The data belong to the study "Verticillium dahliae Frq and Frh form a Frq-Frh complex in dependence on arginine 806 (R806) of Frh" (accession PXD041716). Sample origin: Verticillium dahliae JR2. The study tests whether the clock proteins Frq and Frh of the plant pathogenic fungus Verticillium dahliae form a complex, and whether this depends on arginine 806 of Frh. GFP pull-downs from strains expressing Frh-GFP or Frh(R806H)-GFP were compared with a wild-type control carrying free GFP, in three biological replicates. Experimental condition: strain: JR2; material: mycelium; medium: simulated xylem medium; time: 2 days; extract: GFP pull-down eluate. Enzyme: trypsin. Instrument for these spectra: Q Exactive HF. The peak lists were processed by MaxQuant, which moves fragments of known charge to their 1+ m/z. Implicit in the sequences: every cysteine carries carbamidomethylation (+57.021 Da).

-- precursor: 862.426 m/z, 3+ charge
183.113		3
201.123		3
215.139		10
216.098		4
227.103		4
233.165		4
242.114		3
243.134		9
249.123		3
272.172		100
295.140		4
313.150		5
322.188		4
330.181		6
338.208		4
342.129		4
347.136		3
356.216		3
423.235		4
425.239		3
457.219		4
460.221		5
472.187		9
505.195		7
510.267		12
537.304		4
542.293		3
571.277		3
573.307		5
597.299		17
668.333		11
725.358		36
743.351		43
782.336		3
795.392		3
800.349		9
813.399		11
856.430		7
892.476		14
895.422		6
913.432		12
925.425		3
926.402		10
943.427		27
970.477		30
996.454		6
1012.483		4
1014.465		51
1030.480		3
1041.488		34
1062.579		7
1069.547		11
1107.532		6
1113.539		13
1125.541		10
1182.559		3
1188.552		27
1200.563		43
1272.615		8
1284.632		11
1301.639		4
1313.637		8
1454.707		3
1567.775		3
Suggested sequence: YPDEPPTIQFISQVNLPCVDPR [0.99]
Modifications: only the fixed ones; Chemical formula: C116H177N29O36S; Calculated mass: 2584.2632 Da; Share of listed intensity explained: 47%; Bonds covered: 11 of 21; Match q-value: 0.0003; From protein: Uncharacterized protein (BJF96_g8061, A0A2J8DFC5); Neutral mass: 2584.256 Da
Peak labels:
183.113		3 int IS-H2O
201.123		3 int IS
215.139		10 int TI
216.098		4 int SQ
227.103		4 int EP
233.165		4 ?
242.114		3 ?
243.134		9 ?
249.123		3 ?
272.172		100 y2
295.140		4 ?
313.150		5 ?
322.188		4 ?
330.181		6 ?
338.208		4 ?
342.129		4 int PDE
347.136		3 ?
356.216		3 ?
423.235		4 ?
425.239		3 ?
457.219		4 ?
460.221		5 ?
472.187		9 int PCVD
505.195		7 b4
510.267		12 ?
537.304		4 int PPTIQ
542.293		3 ?
571.277		3 ?
573.307		5 ?
597.299		17 ?
668.333		11 ?
725.358		36 ?
743.351		43 y6
782.336		3 b7-H2O
795.392		3 ?
800.349		9 b7
813.399		11 ?
856.430		7 y7
892.476		14 ?
895.422		6 b8-H2O
913.432		12 b8
925.425		3 ?
926.402		10 ?
943.427		27 ?
970.477		30 y8
996.454		6 ?
1012.483		4 ?
1014.465		51 ?
1030.480		3 ?
1041.488		34 b9
1062.579		7 ?
1069.547		11 y9
1107.532		6 ?
1113.539		13 ?
1125.541		10 ?
1182.559		3 ?
1188.552		27 b10
1200.563		43 ?
1272.615		8 ?
1284.632		11 y11
1301.639		4 b11
1313.637		8 ?
1454.707		3 ?
1567.775		3 ?